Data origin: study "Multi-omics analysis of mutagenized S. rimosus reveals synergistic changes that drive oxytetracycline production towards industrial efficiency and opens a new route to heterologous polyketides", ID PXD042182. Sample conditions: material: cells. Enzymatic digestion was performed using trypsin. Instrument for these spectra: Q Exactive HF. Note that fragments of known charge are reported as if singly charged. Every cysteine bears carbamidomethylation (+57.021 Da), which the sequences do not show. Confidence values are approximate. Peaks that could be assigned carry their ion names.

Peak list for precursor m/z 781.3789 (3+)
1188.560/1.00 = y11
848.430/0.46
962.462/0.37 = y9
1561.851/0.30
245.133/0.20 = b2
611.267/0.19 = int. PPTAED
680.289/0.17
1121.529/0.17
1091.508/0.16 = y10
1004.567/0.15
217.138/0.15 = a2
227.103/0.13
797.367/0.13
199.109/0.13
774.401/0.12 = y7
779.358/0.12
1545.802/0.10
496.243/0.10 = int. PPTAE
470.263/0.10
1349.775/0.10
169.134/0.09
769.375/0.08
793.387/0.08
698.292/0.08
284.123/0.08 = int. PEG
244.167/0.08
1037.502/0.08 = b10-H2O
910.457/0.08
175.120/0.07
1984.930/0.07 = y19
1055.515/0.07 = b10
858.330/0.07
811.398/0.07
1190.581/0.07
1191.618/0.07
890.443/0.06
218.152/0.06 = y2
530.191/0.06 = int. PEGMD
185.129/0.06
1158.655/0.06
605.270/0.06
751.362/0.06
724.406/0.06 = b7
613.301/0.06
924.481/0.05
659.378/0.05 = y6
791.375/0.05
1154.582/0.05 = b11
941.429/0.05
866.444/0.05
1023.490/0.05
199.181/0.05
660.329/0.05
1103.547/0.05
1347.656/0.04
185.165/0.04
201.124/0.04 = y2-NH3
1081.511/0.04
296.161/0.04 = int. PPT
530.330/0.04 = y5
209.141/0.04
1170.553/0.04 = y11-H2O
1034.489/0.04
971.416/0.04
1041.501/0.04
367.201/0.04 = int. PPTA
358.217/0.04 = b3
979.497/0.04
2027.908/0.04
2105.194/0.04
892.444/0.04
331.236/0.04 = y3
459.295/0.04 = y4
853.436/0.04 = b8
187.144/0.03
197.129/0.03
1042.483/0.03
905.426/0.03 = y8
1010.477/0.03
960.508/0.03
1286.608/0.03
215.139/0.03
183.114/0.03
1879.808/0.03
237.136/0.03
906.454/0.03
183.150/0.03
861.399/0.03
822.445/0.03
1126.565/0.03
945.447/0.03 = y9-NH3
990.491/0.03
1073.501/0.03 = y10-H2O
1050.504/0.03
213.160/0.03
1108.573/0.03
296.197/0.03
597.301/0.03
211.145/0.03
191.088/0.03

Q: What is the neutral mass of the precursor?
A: Evaluating 3 × (m/z − 1.00728) gives 2341.115 Da.

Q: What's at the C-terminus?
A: Lysine, i.e. K.

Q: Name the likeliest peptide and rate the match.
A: LMLPPTAEDSVPEGMDEAQLAK 0.99

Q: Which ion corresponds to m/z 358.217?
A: The peak at m/z 358.217 comes from b3, that is, the first 3 residues (LML), charge 1+.

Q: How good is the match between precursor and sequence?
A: The theoretical m/z is 781.3800, which gives an error of -1.4 ppm.

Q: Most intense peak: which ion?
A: The identity of the m/z 1188.560 peak is y11: the last 11 residues (PEGMDEAQLAK), charge 1+.

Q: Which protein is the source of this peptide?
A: Uncharacterized protein (SRIMR7_13490, A0ABY3Z0U0), residues 105 to 126.